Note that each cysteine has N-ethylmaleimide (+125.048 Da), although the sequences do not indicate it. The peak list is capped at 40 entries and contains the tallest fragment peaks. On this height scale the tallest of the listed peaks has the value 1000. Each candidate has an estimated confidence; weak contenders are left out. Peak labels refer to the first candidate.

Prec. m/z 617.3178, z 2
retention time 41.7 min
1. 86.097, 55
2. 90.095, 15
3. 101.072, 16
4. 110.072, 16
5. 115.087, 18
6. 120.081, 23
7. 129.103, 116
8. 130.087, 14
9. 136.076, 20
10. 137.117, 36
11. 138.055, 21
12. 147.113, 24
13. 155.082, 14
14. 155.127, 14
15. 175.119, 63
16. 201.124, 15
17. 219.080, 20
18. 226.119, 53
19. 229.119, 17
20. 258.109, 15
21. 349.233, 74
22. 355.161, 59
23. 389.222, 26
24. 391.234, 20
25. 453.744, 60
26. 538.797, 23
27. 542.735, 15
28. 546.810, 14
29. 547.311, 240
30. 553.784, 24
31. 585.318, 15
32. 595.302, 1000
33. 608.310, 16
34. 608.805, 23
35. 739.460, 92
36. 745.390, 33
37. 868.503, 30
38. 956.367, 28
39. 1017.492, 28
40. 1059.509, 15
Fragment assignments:
- 120.081: immonium F
- 175.119: y1
- 389.222: y6++
- 453.744: y7++
- 553.784: y9++
- 608.310: precursor-H2O++
- 608.805: precursor-NH3++
- 1059.509: b9
Possible identities:
#1 [Delta:H(2)C(2)]-TAEEREAFVR | 40%

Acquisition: Source species: Drosophila melanogaster. For digestion, trypsin was used. Data were collected with HCD fragmentation on Q Exactive Plus.